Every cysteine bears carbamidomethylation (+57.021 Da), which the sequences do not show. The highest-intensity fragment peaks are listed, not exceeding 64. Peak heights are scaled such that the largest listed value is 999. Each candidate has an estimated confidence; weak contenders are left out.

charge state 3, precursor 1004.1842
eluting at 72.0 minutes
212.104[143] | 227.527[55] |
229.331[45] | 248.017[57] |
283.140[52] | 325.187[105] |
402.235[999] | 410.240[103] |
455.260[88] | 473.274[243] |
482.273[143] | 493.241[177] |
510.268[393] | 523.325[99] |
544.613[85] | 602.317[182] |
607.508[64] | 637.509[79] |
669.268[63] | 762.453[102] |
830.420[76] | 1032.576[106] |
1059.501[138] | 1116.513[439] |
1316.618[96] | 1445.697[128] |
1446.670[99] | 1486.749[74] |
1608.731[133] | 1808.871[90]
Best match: GGAPNIPIQAIGLSLYESLGNDEVEAPGTK
Confidence in the match: strong, 90%
Molecular formula: C132H212N34O46 | Share of listed intensity explained: 84% | Bonds covered: 13 of 29 | Protein: Uncharacterized protein (FUG_LOCUS114612, A0A2H3FQQ5) | Residues: 53-82 | Organism: Gibberella zeae | Precursor neutral mass: 3009.531 Da | Order not shown by the fragments: G1-P4, N5-I6, P7-I11, G12-L13, S14-L15, S18-L19, N21-D22, E23-V24, P27-K30
Fragment ions:
ion	m/z
y_4	402.24
y_11	1116.51
b_6	510.27
y_5	473.27
y_6	602.32
b_6-NH3	493.24
internal-PN	212.10
a_6	482.27
y_10	1059.50
y_15	1608.73
y_14	1445.70
b_11	1032.58
internal-PNI	325.19
internal-PIQA	410.24
internal-PIQAI	523.33
y_13	1316.62
y_17	1808.87
y_5-H2O	455.26
y_8	830.42
b_4	283.14

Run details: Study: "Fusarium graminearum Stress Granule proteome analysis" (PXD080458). Sample organism: Fusarium graminearum. Sample conditions: extract: stress granule-enriched fraction. Proteolysis was carried out with trypsin. Spectra from Q Exactive.